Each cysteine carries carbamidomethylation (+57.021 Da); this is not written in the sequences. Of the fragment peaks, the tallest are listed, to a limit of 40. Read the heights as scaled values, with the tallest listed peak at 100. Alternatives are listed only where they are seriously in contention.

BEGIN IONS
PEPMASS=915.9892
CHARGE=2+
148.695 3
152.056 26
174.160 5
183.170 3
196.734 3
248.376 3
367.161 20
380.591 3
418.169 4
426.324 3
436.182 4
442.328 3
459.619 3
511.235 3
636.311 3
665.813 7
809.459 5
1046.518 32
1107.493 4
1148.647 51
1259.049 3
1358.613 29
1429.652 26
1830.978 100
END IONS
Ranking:
1. (-17.03)-QPGTSTKPELPNPNLVR	60%
2. another sequence or form	40%
Precursor neutral mass: 1829.964 Da
Ion assignments: 367.161 b4, 436.182 b5-H2O, 809.459 y7, 1148.647 y10, 1830.978 parent

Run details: The sample under study is from Caenorhabditis elegans. Whole-worm lysate pulldown with biotinylated modified RNA baits; TCEP reduction, iodoacetamide alkylation, Lys-C/trypsin digestion, C18 desalting; nano RP-LC (50 cm EASY-Spray C18, 4 h gradient) on Q Exactive, DDA top-15 HCD; MaxQuant, iBAQ. The digest was prepared with trypsin. Acquisition instrument: Q Exactive. Fragments with a clear isotope pattern were recalculated as singly charged ions.